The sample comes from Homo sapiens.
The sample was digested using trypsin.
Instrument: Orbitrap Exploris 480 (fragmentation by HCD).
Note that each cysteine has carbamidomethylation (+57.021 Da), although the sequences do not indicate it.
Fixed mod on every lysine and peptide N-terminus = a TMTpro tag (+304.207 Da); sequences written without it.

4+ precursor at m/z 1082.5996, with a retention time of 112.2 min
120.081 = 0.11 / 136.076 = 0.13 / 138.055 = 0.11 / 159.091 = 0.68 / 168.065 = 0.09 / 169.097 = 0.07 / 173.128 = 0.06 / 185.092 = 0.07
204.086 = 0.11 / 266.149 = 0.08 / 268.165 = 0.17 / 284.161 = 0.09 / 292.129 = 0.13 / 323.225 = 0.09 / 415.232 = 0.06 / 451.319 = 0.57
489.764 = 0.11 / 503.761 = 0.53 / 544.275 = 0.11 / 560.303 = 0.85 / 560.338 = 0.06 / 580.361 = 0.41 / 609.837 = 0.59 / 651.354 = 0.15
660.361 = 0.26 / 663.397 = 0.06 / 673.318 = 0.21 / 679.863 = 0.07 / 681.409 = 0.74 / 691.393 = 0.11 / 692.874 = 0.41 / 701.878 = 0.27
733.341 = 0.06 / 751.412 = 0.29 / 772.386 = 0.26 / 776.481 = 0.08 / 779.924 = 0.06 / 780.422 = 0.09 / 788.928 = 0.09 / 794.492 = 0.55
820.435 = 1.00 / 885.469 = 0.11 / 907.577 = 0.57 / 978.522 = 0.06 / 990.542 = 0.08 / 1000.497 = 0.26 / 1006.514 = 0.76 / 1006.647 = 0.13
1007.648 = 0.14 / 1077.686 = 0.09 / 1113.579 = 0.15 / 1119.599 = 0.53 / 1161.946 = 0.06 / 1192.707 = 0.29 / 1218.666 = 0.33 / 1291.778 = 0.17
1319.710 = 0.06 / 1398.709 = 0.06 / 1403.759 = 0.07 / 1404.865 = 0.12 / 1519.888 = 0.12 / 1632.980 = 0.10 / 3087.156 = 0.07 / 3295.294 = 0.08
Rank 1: VTGEEWLVTTVGAYLPAVFEEVLDLVDAVILTEK
Probability: 0.99
Other candidates: none
Intensity explained: 60%
Bond coverage: 18 of 33
From protein: Major vault protein (MVP, Q14764)
Residues the ladder does not order: V1-E4, T10-V22
Ion assignments: 820.435 [b5+], 1006.514 [b6+], 681.409 [y3+], 159.091 [immonium W], 907.577 [y5+], 451.319 [y1+], 794.492 [y4+], 1119.599 [b7+], 580.361 [y2+], 1218.666 [b8+], 1192.707 [y8+], 673.318 [internal-PAVFEE], 1291.778 [y9+], 268.165 [internal-PAV], 1007.648 [y6+ isotope], 1006.647 [y6+], 136.076 [immonium Y], 292.129 [internal-GAY], 1404.865 [y10+], 1519.888 [y11+], 691.393 [b4+], 544.275 [internal-PAVFE], 120.081 [immonium F], 1632.980 [y12+], 1077.686 [y7+], 776.481 [y4-H2O+], 169.097 [internal-PA], 978.522 [a6+], 415.232 [internal-PAVF], 1319.710 [b9+], 663.397 [y3-H2O+]